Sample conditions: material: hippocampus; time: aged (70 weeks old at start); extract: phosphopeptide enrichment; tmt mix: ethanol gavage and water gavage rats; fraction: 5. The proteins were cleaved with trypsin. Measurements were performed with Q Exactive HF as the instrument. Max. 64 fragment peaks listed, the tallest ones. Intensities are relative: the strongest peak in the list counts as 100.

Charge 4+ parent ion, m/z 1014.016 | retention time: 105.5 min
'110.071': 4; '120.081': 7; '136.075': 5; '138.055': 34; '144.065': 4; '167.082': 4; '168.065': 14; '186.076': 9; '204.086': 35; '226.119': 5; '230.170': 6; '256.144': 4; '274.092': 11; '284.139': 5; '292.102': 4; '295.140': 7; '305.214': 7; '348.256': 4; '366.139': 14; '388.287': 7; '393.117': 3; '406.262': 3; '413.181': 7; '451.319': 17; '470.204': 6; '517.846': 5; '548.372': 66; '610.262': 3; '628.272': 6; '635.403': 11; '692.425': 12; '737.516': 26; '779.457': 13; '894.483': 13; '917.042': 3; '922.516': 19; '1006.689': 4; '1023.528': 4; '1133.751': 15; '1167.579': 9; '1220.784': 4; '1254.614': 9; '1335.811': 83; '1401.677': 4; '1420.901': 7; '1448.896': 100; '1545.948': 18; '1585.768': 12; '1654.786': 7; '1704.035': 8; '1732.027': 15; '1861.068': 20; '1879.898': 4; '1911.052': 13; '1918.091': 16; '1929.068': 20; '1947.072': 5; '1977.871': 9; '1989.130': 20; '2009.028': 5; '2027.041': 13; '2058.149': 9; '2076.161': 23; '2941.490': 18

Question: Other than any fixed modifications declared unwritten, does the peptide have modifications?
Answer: Yes, namely a TMTpro tag on the N-terminus, a TMTpro tag on K1, phosphorylation on S17 and a TMTpro tag on K30.

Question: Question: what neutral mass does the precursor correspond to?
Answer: From (m/z − 1.00728) × 4 we get 4052.035 Da.

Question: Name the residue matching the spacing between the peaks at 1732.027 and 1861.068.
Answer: A difference of 129.041 is observed; it matches glutamate (E), residue mass 129.043.

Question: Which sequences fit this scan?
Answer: [+304.2071]-K[+304.2071]PSLVSDLPWEGASPQS[+79.9663]PSFSGSEDSGSPK[+304.2071]
How sure: 0.95
Also possible: none

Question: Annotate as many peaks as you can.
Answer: y1 451.319, y2 548.372, y3 635.403, y4 692.425, y5 779.457, y6 894.483, y7 1023.528, y9 1167.579, y10 1254.614, y11 1401.677, y13 1585.768, y16 1977.871, b1 737.516, b4 2+ 517.846, b5 1133.751, b6 1220.784, b7 1335.811, b8 1448.896, b9 1545.948, b10 1732.027, b11 1861.068, b12 1918.091, b13 1989.130, b14 2076.161, y14-H3PO4 1654.786, y16-H3PO4 1879.898, b11-NH3 2+ 922.516, b14-H2O 2058.149, a8 1420.901, a10 1704.035, int. PQ 226.119, int. PW-CO 256.144, int. PW 284.139, int. PQS[+79.9663] 393.117, int. PWE 413.181, int. PWEG 470.204, int. PWEGAS 628.272, imm F 120.081, tag ion 305.214

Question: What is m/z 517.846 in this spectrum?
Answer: m/z: 517.846 | Ion: b4 2+ | Description: the first 4 residues (KPSL), charge 2+

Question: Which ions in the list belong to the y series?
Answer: y1, y2, y3, y4, y5, y6, y7, y9, y10, y11, y13 and y16.

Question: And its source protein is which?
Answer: Beta-2-syntrophin (Sntb2, D3ZMX6), residues 231 to 260; the same sequence is also encoded elsewhere (other genes: 1).

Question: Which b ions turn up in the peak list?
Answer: b1, b4, b5, b6, b7, b8, b9, b10, b11, b12, b13 and b14.